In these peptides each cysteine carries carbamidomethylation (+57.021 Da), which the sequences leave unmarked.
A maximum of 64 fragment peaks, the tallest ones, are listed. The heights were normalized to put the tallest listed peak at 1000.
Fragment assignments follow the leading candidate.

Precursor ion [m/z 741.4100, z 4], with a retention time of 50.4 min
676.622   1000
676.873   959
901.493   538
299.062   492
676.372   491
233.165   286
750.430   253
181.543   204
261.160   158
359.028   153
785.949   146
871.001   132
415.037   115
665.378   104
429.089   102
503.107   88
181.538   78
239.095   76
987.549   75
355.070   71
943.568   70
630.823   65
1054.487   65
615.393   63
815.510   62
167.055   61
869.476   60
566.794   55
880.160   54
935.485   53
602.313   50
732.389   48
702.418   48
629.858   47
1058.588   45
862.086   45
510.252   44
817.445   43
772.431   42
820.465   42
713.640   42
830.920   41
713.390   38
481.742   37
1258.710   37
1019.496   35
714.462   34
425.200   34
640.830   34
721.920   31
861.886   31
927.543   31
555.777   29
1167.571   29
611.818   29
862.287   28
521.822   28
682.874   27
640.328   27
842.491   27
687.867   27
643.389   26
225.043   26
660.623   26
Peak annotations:
a2: 233.165
b2: 261.160
y9^2: 521.822
b10^2: 611.818
y5: 615.393
y11^2: 629.858
b11^2: 640.328
b11^2 iso1: 640.830
y12^2: 665.378
y25^4: 676.372
y25^4 iso1: 676.622
y25^4 iso2: 676.873
b12-18^2: 687.867
y6: 714.462
y13^2: 721.920
b13^2: 732.389
y14^2: 750.430
y15^2: 785.949
y7: 815.510
b15^2: 817.445
y16^2: 842.491
y17^2: 871.001
y25^3: 901.493
y18^2: 927.543
y8: 943.568
y11: 1258.710
Plausible peptides:
#1 IFPM[+15.9949]GDRLYIGLAGLATDVQTVAQRLK, 99%
PTMs: oxidation on M4 | Error: -0.0 ppm | Intensity explained: 64% | Backbone bonds with an ion: 14 of 26 | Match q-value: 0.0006 | Species: Homo sapiens | Order not fixed by the main ion series: I1-F2, P3-Y9, T17-D18, A23-K27

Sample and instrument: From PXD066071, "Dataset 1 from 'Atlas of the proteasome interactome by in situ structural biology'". This one is from Homo sapiens. Peptides were generated by digestion with trypsin. The data come from Orbitrap Eclipse.